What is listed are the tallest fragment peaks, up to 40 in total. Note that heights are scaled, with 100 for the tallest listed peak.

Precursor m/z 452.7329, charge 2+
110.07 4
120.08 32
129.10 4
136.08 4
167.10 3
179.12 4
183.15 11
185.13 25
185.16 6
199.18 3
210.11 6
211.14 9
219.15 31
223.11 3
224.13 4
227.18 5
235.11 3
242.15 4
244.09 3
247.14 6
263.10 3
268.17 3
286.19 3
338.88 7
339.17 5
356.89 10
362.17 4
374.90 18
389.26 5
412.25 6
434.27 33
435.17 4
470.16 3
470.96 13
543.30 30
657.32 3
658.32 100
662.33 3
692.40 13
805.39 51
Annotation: 120.08 = imm(F) | 185.13 = y1 | 219.15 = a2 | 235.11 = internal FD-CO | 247.14 = b2 | 263.10 = internal FD | 362.17 = b3 | 412.25 = y3 | 543.30 = y4 | 658.32 = y5 | 805.39 = y6
Peptide: VFDMLNR[+10.0083] (0.99)
Mass error: +0.1 ppm | Bond coverage: 5 of 6 | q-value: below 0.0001 | Residues whose order the peaks leave open: L5-N6

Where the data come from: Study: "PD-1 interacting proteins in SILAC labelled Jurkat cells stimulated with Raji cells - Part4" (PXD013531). Derived from Homo sapiens. Jurkat-PD-1-OST cells mixed with SILAC heavy (Lys8/Arg10) Raji cells plus SEE, lysed in n-dodecyl-β-maltoside, Strep-Tactin affinity purification, trypsin digestion; Orbitrap Fusion Lumos HCD data-dependent acquisition. The sample: strain: Jurkat T cells with heavy-labelled Raji B cells; material: PD-1-OST affinity-purified complexes from cell lysate; extract: Strep-Tactin affinity purification. The sample was digested using trypsin. Spectra were acquired on Orbitrap Fusion Lumos. These are deconvoluted peaks, so an ion of higher charge, the precursor included, can appear at its 1+ m/z.